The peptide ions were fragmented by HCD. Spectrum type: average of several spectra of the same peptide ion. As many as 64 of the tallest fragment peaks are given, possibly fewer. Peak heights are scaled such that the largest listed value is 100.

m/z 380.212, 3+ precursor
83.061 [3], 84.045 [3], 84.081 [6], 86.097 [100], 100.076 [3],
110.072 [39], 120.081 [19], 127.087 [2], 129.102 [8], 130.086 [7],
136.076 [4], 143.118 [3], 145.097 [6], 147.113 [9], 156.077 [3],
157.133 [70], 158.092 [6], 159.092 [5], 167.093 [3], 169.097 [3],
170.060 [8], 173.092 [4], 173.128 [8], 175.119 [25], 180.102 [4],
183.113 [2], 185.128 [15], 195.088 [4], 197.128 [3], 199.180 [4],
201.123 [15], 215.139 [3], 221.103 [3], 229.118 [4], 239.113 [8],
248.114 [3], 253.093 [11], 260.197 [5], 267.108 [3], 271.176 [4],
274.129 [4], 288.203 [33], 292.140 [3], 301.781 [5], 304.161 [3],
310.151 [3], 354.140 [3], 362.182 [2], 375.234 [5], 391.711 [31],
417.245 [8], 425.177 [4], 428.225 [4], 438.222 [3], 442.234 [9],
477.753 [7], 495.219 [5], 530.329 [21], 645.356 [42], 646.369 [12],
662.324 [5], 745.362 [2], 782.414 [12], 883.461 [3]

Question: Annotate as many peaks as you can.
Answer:
ion	m/z
y1 +R	175.119
y2 +I	288.203
y3 +E	417.245
y4 +L	530.329
y5 +D	645.356
y6 +H	782.414
y6++	391.711
y7 +T	883.461
y7++	442.234
y8++ +A	477.753
b2 +AL	185.128
y1-NH3	158.092
y2-NH3	271.176
a2	157.133
internal AT-CO	145.097
internal AT	173.092
internal DL-CO	201.123
internal TH-H2O	221.103
internal DL	229.118
internal TH	239.113
internal HD	253.093
internal ATH-H2O	292.140
internal ATH	310.151
internal THD	354.140
internal ATHD	425.177
internal HDLE	495.219
imm. E-H2O	84.045
imm. L/I	86.097
imm. H	110.072
y5 iso1	646.369

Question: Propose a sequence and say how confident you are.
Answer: ALATHDLEIR (prob. 0.99)

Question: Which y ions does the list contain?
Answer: y1, y2, y3, y4, y5, y6, y7 and y8.

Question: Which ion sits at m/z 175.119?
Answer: Identity of m/z 175.119: y1 - the last residue (R), charge 1+.